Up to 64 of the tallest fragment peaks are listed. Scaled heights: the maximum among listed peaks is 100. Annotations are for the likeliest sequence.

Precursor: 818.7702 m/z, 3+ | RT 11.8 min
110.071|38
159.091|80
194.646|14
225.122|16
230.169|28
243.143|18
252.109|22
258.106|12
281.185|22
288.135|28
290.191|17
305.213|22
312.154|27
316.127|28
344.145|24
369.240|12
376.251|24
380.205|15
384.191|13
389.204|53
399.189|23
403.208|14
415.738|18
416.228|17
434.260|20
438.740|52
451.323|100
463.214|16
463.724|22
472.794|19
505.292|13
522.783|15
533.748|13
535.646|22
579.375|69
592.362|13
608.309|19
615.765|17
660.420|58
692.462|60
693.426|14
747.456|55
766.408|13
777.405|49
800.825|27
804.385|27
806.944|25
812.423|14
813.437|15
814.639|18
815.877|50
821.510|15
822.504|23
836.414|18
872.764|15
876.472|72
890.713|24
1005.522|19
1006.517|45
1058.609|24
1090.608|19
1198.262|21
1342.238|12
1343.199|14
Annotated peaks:
mz,ion
451.323,y1
579.375,y2
290.191,y2(2+)
692.462,y3
821.510,y4
376.251,b1
505.292,b2
777.405,b5
876.472,b6
1005.522,b7
344.145,int LDD
159.091,imm(W)
305.213,whole tag
Call: [TMTpro]-AENTGVELDDVWELQK[TMTpro]
Confidence: 0.99
Mods: a TMTpro tag on the N-terminus and a TMTpro tag on K16 | Monoisotopic mass: 2453.2935 Da | Explained intensity: 33% | Cleavages seen: 9 of 15 | Protein's organism: Homo sapiens | Neutral mass: 2453.289 Da

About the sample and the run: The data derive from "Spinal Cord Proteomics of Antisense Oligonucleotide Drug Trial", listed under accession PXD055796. Derived from Homo sapiens. Sample details: run type: fraction series; material: spinal cord tissue; extract: high-pH reversed-phase peptide fraction; fraction: 60. The digesting enzyme was trypsin. Instrument: Orbitrap Astral (fragmentation by HCD).